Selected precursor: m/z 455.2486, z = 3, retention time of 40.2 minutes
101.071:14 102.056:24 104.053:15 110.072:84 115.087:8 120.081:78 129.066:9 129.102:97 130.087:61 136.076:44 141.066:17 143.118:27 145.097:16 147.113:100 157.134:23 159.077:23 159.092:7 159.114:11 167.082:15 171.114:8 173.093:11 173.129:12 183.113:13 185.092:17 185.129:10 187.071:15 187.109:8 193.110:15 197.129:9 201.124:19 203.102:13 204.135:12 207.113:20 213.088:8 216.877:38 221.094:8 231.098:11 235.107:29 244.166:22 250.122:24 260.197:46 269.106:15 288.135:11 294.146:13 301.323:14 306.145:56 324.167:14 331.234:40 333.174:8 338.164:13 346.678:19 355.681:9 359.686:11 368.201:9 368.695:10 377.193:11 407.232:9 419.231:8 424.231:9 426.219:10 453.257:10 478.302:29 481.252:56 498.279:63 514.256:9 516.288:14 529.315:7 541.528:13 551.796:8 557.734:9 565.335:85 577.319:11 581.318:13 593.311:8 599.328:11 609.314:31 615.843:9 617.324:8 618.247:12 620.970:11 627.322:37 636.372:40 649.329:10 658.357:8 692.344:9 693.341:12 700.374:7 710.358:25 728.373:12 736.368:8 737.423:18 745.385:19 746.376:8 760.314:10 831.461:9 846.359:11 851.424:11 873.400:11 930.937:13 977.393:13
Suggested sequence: EVRGGQTASFALK (high)
Modified residues: none
Elemental formula: C59H98N18O19
Monoisotopic mass: 1362.7256 Da
Precursor mass error: -1.2 ppm
Share of listed intensity explained: 46%
Cleavages seen: 8 of 12
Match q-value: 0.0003
Residues the ladder does not order: E1-R3, G4-Q6
Explained peaks: {"immonium Q": 101.07, "a1": 102.06, "immonium F": 120.08, "y1-H2O": 129.10, "y1-NH3": 130.09, "y1": 147.11, "b3++": 193.11, "a2": 201.12, "y2": 260.20, "internal ASF-H2O": 288.14, "internal ASF": 306.15, "y3": 331.23, "b7-H2O++": 355.68, "internal SFAL": 419.23, "b4-H2O": 424.23, "y4": 478.30, "b5-H2O": 481.25, "y5": 565.34, "a6": 599.33, "b12++": 609.31, "b6": 627.32, "y6": 636.37, "a7": 700.37, "b7-H2O": 710.36, "b7": 728.37, "y7": 737.42}

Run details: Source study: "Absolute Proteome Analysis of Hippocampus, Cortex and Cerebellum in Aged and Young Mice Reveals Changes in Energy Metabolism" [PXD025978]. The sample derives from Mus musculus. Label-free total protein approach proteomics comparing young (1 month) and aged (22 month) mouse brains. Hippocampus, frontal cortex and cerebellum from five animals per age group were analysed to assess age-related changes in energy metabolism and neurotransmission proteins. Sample conditions: strain: C57BL/10J; extract: SDS lysate, MED FASP LysC and trypsin digest. Enzyme: trypsin. The instrument was Q Exactive HF, and the fragmentation method was HCD.